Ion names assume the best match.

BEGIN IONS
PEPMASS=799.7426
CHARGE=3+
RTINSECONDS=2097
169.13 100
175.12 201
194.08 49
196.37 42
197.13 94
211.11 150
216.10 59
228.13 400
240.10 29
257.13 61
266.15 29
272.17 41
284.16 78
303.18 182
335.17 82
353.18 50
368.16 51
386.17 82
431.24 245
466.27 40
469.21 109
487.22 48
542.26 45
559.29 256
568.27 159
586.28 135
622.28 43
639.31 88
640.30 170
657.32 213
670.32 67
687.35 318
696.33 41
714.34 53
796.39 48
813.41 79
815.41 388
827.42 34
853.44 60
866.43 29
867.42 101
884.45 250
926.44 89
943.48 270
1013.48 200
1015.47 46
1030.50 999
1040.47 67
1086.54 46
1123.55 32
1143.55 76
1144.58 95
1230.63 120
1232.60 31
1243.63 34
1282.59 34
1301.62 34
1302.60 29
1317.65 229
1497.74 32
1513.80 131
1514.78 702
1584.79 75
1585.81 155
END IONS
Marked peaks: 1030.50 y8; 228.13 b2; 815.41 y6; 687.35 y5; 943.48 y7; 559.29 y4; 884.45 b9; 431.24 y3; 1317.65 y11; 175.12 y1; 1013.48 y8-NH3; 303.18 y2; 211.11 b2-NH3; 586.28 int. PSSNTV; 1513.80 y13; 1230.63 y10; 867.42 b9-NH3; 169.13 int. PV-CO; 197.13 int. PV; 926.44 y7-NH3; 386.17 int. PSSN; 813.41 b8; 284.16 int. PVS; 1584.79 y14; 670.32 y5-NH3; 257.13 int. QQ; 216.10 int. NT; 714.34 b7; 487.22 int. PSSNT; 796.39 b8-NH3; 542.26 y4-NH3; 696.33 b7-H2O; 866.43 b9-H2O; 266.15 int. PVS-H2O
Possible sequences: {"VQPSSNTVAPVSSISQQQQQQR": 0.99}
Mods: none; Molecular formula: C98H165N33O37; Monoisotopic mass: 2396.2044 Da; Bonds covered: 14 of 21; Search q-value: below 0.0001; Protein match: Uncharacterized protein (SMACR_03431, A0A8S8ZLT6); Species: Sordaria macrospora

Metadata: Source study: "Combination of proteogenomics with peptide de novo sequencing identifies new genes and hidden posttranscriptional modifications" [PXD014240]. Sample organism: Sordaria macrospora. Sample conditions: strain: R19027 (wild type); genotype: wild type; genome: PRJNA391581; material: mycelium; time: 7 days; medium: BMM liquid medium; method: trypsin digestion, pH 8. enzyme=trypsin.